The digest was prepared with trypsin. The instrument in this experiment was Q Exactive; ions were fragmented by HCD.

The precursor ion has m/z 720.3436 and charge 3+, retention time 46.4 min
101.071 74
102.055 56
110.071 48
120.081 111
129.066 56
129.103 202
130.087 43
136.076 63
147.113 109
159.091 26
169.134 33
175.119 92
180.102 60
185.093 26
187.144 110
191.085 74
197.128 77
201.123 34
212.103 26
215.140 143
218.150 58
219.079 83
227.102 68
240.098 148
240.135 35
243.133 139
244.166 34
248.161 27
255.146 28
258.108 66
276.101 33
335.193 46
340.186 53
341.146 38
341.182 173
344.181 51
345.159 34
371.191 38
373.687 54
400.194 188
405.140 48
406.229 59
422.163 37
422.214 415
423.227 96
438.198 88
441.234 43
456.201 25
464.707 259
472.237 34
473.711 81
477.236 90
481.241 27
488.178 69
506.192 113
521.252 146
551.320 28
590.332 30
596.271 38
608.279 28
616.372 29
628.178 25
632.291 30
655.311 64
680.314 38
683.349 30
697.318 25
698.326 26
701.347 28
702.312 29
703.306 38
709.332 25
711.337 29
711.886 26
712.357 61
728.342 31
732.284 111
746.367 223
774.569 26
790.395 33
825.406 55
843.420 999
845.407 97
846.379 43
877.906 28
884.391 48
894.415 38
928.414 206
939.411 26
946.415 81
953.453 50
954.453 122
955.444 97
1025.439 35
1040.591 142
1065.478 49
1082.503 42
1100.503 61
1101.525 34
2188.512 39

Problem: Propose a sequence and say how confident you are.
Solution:
  M[+15.9949]AGETPELTLEQPPQDASTK (prob. 99%)

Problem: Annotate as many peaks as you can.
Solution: y8 = 843.420, y8++ = 422.214, y7 = 746.367, b9-H2O = 928.414, y1-H2O = 129.103, internal-EQ-H2O = 240.098, y5 = 521.252, internal-LT = 215.140, internal-EL = 243.133, y9-NH3 = 954.453, b5 = 506.192, b7 = 732.284, internal-LT-CO = 187.144, y1 = 147.113, y9-H2O++ = 477.236, internal-PPQD = 438.198, b2 = 219.079, b9 = 946.415, internal-LT-H2O = 197.128, a2 = 191.085, imm(Q) = 101.071, b5-H2O = 488.178, internal-PE = 227.102, internal-EQ = 258.108, y4 = 406.229, internal-AG = 129.066, imm(E) = 102.055, y8-H2O = 825.406, y7++ = 373.687, internal-PEL = 340.186, internal-ELT = 344.181, b4 = 405.140, y3 = 335.193, internal-TPEL = 441.234, y1-NH3 = 130.087, y10-H2O = 1082.503, internal-LEQ = 371.191, b4-CH4SO = 341.146, internal-PPQDAS = 596.271, internal-TLEQ = 472.237, b3 = 276.101, y6-NH3 = 632.291, y2 = 248.161, b3-CH4SO = 212.103